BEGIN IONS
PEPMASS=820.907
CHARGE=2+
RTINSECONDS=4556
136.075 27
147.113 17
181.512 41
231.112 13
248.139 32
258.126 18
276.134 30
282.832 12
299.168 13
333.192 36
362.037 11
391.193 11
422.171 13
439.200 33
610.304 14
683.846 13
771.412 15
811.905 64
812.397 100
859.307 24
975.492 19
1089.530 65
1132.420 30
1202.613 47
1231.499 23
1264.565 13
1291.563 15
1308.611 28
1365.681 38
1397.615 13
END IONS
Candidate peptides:
1) QFYINVEREEWK: firm
Modifications: none
Elemental formula: C76H109N19O22
Bonds covered: 6 of 11
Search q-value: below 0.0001
Order not shown by the fragments: Q1-F2, V6-E10
Annotated peaks: 136.075: immonium Y | 147.113: y1 | 248.139: a2 | 258.126: b2-H2O | 276.134: b2 | 333.192: y2 | 422.171: b3-NH3 | 439.200: b3 | 811.905: parent-H2O 2+ | 812.397: parent-NH3 2+ | 975.492: y7 | 1089.530: y8 | 1202.613: y9 | 1308.611: b10 | 1365.681: y10

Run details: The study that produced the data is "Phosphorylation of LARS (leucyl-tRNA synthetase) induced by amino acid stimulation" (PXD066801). Derived from Homo sapiens. Cleavage enzyme: trypsin. Analysis was carried out on Orbitrap Eclipse.